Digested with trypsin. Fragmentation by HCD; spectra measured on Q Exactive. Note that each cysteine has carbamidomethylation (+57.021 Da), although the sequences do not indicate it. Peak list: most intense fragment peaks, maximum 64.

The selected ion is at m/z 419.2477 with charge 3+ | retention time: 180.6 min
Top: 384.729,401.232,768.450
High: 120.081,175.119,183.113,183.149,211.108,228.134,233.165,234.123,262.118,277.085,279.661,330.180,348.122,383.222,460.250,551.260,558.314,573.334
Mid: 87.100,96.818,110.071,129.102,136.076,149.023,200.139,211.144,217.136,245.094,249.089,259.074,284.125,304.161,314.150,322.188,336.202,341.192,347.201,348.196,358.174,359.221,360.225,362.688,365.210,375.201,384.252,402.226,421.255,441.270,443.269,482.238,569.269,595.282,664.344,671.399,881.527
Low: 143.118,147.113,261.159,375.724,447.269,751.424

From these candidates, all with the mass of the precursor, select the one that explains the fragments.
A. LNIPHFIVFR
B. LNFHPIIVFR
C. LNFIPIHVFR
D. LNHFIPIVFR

The answer is C. Matched b and y ions by option: 4 for A, 7 for B, 13 for C and 4 for D.

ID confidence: confident
Peak assignments: 110.071 imm(H), 120.081 imm(F), 175.119 y(1), 183.149 internal IP-CO, 200.139 a(2), 211.108 b(2)-NH3, 211.144 internal IP, 228.134 b(2), 233.165 internal FI-CO, 234.123 internal NF-CO, 261.159 internal FI, 262.118 internal NF, 279.661 y(4)++, 322.188 y(2), 336.202 y(5)++, 358.174 b(3)-NH3, 375.201 b(3), 384.729 y(6)++, 421.255 y(3), 441.270 y(7)++, 447.269 internal PIHV, 558.314 y(4), 671.399 y(5), 751.424 y(6)-NH3, 768.450 y(6), 881.527 y(7)